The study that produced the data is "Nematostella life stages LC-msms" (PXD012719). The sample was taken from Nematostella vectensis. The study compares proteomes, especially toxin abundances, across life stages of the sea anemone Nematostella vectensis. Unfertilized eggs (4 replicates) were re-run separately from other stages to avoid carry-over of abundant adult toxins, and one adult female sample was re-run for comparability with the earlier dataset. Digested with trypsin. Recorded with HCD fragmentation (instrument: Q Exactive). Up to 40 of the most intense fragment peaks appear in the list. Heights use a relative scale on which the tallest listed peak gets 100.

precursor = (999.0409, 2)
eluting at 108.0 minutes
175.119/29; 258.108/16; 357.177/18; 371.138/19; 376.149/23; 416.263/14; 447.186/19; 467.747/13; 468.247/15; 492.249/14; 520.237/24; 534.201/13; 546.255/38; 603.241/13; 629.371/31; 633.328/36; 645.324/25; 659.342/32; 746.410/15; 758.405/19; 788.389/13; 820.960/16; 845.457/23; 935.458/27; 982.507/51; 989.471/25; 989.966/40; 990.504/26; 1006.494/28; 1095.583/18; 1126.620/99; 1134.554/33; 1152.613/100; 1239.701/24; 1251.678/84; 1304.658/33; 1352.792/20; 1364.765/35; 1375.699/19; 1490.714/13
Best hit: ALGDYLIVGLHTDQIVNR [0.99]
Mods: none
Precursor mass error: -3.5 ppm
Share of listed intensity explained: 43%
Backbone bonds with an ion: 10 of 17
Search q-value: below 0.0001
Species: Nematostella vectensis
Observed mass: 1996.067 Da
Peak annotations:
175.119 y1 +R
629.371 y5
845.457 y7 +TD
982.507 y8 +H
1095.583 y9 +L
1152.613 y10 +G
1251.678 y11 +V
1364.765 y12 +I
820.960 y14++ +YL
357.177 b4
520.237 b5 +Y
633.328 b6 +L
746.410 b7 +I
492.249 a5